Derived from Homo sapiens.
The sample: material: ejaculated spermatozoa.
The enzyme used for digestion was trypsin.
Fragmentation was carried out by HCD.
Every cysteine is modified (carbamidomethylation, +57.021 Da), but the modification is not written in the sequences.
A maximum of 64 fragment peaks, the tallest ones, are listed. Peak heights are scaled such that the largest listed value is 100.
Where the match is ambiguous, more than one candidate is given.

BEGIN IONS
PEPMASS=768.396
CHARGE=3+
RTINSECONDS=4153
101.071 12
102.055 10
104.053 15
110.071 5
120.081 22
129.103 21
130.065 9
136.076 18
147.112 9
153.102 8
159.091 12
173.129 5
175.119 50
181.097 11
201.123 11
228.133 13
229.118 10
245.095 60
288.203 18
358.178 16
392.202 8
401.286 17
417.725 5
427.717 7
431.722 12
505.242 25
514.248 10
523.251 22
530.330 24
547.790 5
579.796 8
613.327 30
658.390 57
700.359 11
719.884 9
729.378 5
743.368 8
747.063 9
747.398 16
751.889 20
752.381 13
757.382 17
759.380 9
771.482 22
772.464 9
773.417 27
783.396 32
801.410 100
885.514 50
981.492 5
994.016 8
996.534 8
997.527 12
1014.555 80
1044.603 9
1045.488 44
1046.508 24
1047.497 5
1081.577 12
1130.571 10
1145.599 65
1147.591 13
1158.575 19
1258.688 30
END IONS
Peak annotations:
ion	m/z
y1	175.119
y2	288.203
y3	401.286
y4	530.330
y5	658.390
y6	771.482
y7	885.514
y8	1014.555
y9	1145.599
y10	1258.688
y12(2+)	751.889
b5	613.327
b6	700.359
b7	801.410
b9	1045.488
b9(2+)	523.251
b10	1158.575
b10(2+)	579.796
y8-18	996.534
y8-17	997.527
y12-64(2+)	719.884
y12-17(2+)	743.368
b2-17(2+)	120.081
b7-18	783.396
b7-18(2+)	392.202
b9-64	981.492
b9-18(2+)	514.248
a7	773.417
precursor-64(3+)	747.063
int. EV-28	201.123
int. NI	228.133
int. EV	229.118
int. PM[Oxidation]	245.095
int. PM[Oxidation]I	358.178
imm. Q	101.071
imm. E	102.055
imm. M	104.053
precursor-64(3+) M+1	747.398
Match: VREVESTPM[Oxidation]IMENIQELIR (99%)
Mods: oxidation on M9
Intensity explained: 78%
Backbone bonds with an ion: 13 of 18
From protein: Acrosin-binding protein (ACRBP, Q8NEB7)
Location: 272-290
Measured neutral mass: 2302.166 Da
Stretches of unproven order: V1-E5, P8-M9